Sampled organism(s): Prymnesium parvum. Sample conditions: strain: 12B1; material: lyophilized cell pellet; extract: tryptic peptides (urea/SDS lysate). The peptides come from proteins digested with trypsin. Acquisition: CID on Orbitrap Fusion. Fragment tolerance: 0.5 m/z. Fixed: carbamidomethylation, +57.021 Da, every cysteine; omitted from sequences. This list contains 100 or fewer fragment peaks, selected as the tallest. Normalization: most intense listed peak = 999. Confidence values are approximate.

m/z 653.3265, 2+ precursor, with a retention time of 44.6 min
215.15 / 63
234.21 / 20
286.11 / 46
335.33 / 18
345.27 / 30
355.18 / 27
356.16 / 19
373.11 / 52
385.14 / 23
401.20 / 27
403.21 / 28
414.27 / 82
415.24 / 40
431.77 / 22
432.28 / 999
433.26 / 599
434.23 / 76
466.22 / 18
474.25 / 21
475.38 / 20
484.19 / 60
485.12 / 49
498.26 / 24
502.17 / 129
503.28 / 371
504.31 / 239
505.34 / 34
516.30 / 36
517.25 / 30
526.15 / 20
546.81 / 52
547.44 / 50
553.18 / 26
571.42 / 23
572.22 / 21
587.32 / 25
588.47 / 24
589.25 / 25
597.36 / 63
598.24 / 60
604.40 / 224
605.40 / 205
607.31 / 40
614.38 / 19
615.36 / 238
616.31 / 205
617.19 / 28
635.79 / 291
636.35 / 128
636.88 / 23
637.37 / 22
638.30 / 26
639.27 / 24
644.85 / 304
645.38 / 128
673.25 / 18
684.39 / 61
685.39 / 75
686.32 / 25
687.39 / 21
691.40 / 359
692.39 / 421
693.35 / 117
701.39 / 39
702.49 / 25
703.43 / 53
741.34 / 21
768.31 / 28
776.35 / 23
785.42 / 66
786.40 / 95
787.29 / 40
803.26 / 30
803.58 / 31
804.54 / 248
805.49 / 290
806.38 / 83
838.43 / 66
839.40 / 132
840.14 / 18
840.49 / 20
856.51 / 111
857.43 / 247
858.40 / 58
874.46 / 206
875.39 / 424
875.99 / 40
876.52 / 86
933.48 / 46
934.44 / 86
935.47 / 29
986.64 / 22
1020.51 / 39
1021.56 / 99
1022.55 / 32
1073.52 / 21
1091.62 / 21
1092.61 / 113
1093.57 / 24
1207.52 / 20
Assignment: VDASELSTAPTSK
P(correct): 99%
PTMs: none
Explained intensity: 38%
Backbone bonds with an ion: 10 of 12
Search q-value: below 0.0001
Species: Prymnesium parvum
Order not fixed by the main ion series: V1-D2, S12-K13
Peak annotations: b2 (215.15); y2 (234.21); b3 (286.11); y3 (335.33); a4 (345.27); b4-H2O (355.18); y4-H2O (414.27); y4 (432.28); a5 (474.25); b5-H2O (484.19); b5 (502.17); y5 (503.28); b6-H2O (597.36); y6 (604.40); b6 (615.36); b7-H2O (684.39); y7 (691.40); b8-H2O (785.42); y8-H2O or b8-NH3 (786.40); y8 (804.54); b9-H2O (856.51); b9 (874.46); y9 (933.48); y10 (1020.51); y11-H2O (1073.52); y11 (1091.62)